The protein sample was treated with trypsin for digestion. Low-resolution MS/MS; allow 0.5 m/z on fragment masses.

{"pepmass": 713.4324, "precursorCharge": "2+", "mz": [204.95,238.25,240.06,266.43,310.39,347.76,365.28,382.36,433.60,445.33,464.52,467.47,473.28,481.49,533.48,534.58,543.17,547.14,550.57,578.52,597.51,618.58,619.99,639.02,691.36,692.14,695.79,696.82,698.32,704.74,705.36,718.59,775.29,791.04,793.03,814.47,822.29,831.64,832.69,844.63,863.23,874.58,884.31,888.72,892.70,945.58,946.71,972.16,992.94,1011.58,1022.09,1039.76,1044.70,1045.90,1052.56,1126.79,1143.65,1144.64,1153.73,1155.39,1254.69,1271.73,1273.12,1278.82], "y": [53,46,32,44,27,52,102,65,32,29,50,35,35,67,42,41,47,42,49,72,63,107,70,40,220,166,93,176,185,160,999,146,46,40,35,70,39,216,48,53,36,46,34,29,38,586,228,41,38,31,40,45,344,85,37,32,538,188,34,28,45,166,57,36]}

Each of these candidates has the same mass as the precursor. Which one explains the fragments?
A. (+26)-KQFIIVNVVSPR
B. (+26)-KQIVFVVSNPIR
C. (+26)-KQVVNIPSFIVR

Final answer: C, (+26)-KQVVNIPSFIVR. Matched b and y ions by option: 4 for A, 3 for B and 12 for C.

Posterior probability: 0.90
Peak identities: 266.43: b2-NH3 | 365.28: b3-NH3 | 382.36: b3 | 481.49: b4 | 578.52: b5-NH3 | 691.36: b6-NH3 | 704.74: p-H2O++ | 705.36: p-NH3++ | 718.59: y6 | 814.47: y7-NH3 | 831.64: y7 | 832.69: y7 13C | 874.58: b8-H2O | 892.70: b8 | 945.58: y8 | 946.71: y8 13C | 1039.76: b9 | 1044.70: y9 | 1126.79: y10-NH3 | 1143.65: y10 | 1144.64: y10 13C | 1271.73: y11